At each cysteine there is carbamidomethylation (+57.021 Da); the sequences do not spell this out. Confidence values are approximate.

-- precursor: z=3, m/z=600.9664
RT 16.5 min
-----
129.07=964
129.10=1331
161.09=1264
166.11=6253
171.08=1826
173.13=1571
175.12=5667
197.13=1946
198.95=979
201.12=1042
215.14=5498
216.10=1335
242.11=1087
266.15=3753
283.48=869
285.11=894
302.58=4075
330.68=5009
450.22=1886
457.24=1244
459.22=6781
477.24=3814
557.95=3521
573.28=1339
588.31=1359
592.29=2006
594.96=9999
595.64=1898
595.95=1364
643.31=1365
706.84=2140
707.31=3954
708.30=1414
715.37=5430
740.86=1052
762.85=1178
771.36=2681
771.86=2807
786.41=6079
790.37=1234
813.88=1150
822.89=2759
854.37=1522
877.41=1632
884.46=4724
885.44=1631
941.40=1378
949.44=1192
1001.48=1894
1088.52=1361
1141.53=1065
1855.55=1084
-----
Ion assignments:
mz,ion
175.12,y(1) +R
166.11,y(2)^2 +R
266.15,y(4)^2 +AE
330.68,y(5)^2 +E
459.22,y(7)^2 +QE
573.28,y(9)^2 +LD
715.37,y(11)^2 +QR
477.24,y(11)^3
557.95,y(13)^3 +IE
884.46,b(7)
1141.53,b(9) +QE
813.88,b(13)^2
643.31,y(5)-NH3
771.36,y(6)-H2O
450.22,y(7)-H2O^2
706.84,y(11)-NH3^2
215.14,a(2)
594.96,p-H2O^3
Candidate sequences:
- EIEQRLDQEEAERR (confidence 99%)
Calculated monoisotopic mass: 1799.8762 Da
Error: +0.6 ppm
Bond coverage: 8 of 13
Organism: Aspergillus brasiliensis
Neutral mass: 1799.877 Da
Residues whose order the peaks leave open: I2-E3, Q4-R5, L6-D7, Q8-E9, A11-E12

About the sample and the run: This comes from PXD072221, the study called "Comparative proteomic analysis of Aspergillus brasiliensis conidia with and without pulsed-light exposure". Sample source (organism): Aspergillus brasiliensis CBS 101740. Protease used: trypsin. Acquisition was done on Q Exactive HF.